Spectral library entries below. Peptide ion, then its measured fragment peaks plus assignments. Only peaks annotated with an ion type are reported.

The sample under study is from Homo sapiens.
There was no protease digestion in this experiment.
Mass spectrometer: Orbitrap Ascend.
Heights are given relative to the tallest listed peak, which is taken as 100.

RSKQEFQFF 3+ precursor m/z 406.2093
120.08 100 imm(F)
166.09 16 y1
244.14 1 b2
276.14 2 int(FQ)
306.17 1 b5-H2O²⁺
313.16 2 y2
372.24 2 b3
388.71 4 b6²⁺
441.21 1 y3
444.23 2 b7-NH3²⁺
452.74 4 b7²⁺
472.30 2 a4
483.27 6 b4-NH3
500.30 3 b4
611.33 5 b5-H2O
629.34 6 b5
748.41 9 a6
758.39 6 b6-H2O
776.40 8 b6
886.45 9 b7-H2O
887.44 7 b7-NH3
Estimated probability: 0.99

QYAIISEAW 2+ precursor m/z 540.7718
136.08 29 imm(Y)
159.09 41 imm(W)
187.09 6 y1-H2O
205.10 100 y1
276.13 54 y2
288.12 11 int(SEA)
292.13 15 b2
314.21 4 int(IIS)
345.16 7 b3-H2O
346.14 5 b3-NH3
348.19 8 int(YAI)
363.17 28 b3
401.20 7 int(ISEA)
458.24 9 b4-H2O
459.22 20 b4-NH3
461.27 8 int(YAII)
476.25 32 b4
571.33 8 b5-H2O
572.31 11 b5-NH3
589.34 13 b5
658.36 6 b6-H2O
787.40 12 b7-H2O
805.41 10 b7
858.44 16 b8-H2O
876.45 8 b8
Estimated probability: 0.99